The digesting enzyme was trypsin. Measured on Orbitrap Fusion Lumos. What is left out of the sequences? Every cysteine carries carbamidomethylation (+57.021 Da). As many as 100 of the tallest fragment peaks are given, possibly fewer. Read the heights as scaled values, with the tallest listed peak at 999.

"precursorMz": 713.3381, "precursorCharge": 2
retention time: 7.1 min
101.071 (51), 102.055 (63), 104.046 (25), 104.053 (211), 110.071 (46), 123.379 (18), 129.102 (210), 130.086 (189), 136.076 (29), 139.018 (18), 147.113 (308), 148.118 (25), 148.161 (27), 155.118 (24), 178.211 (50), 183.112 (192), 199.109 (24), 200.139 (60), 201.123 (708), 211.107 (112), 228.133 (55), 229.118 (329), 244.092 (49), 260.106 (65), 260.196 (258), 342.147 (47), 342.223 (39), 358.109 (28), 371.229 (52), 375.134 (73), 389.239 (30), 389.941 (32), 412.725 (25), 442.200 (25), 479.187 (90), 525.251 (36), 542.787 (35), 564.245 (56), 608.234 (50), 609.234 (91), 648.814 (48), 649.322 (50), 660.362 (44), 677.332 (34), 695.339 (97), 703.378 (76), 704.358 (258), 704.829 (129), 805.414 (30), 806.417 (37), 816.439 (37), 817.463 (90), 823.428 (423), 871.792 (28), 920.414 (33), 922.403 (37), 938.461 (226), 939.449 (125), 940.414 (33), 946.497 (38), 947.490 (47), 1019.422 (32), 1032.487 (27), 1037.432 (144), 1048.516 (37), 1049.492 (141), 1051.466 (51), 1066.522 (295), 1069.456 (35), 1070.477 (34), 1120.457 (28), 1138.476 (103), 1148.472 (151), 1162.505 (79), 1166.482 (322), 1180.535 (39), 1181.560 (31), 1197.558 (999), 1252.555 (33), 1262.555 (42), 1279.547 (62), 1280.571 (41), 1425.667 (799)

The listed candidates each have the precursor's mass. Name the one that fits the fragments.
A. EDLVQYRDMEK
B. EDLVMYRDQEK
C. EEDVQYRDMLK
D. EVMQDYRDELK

Option D. b and y ions matched to peaks: 3 for A, 3 for B, 6 for C and 14 for D.

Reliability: 99%
Annotated peaks: 101.071 imm Q; 102.055 a1; 104.053 imm M; 129.102 y1-H2O; 130.086 y1-NH3; 136.076 imm Y; 147.113 y1; 148.118 y1 13C; 201.123 a2; 211.107 b2-H2O; 229.118 b2; 244.092 QD internal; 260.106 MQ internal; 260.196 y2; 342.147 b3-H2O; 371.229 y3-H2O; 375.134 MQD internal; 389.239 y3; 525.251 y8-NH3²⁺; 648.814 y10²⁺; 660.362 y5; 704.829 precursor-NH3²⁺; 805.414 y6-H2O; 806.417 y6-NH3; 823.428 y6; 922.403 b7; 938.461 y7; 1019.422 b8-H2O; 1037.432 b8; 1048.516 y8-H2O; 1049.492 y8-NH3; 1066.522 y8; 1138.476 a9; 1148.472 b9-H2O; 1166.482 b9; 1180.535 y9-NH3; 1197.558 y9; 1279.547 b10; 1425.667 precursor